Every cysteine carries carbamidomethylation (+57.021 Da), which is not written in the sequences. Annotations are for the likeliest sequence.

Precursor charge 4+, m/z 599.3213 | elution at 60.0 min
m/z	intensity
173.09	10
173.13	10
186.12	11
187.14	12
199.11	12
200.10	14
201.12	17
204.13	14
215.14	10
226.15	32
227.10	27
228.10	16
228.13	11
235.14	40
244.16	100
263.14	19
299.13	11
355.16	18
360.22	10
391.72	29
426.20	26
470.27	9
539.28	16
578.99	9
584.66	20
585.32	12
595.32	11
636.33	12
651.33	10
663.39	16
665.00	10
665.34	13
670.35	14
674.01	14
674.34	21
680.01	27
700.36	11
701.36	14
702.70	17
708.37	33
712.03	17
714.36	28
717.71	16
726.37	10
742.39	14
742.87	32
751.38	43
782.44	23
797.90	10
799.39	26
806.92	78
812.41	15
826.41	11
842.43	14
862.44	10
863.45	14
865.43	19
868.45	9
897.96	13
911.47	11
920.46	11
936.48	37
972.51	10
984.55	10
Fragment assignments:
226.15: y2-H2O
244.16: y2
355.16: int PEQ
391.72: y7 2+
426.20: int PEQA
470.27: b4
539.28: int PEQAI
636.33: int PEQAIP
670.35: b6
680.01: b18 3+
714.36: b12 2+
717.71: b19 3+
742.87: b13 2+
782.44: y7
797.90: b14-H2O 2+
799.39: b7
806.92: b14 2+
Candidate: ERAIAEEITRQ(deam)EGKPEQAIPK
Probability: 0.85
Could also be: something else (0.15)
Formula: C102H172N30O36
Calculated mass: 2393.2551 Da
Precursor error: +0.4 ppm
Bond coverage: 8 of 20

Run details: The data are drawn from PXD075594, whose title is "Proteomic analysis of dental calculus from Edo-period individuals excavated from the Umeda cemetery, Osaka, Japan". Conditions of this sample: organism: Homo sapiens; material: dental calculus (archaeological). The proteins were cleaved with trypsin. Instrument and fragmentation method: Q Exactive Plus, HCD.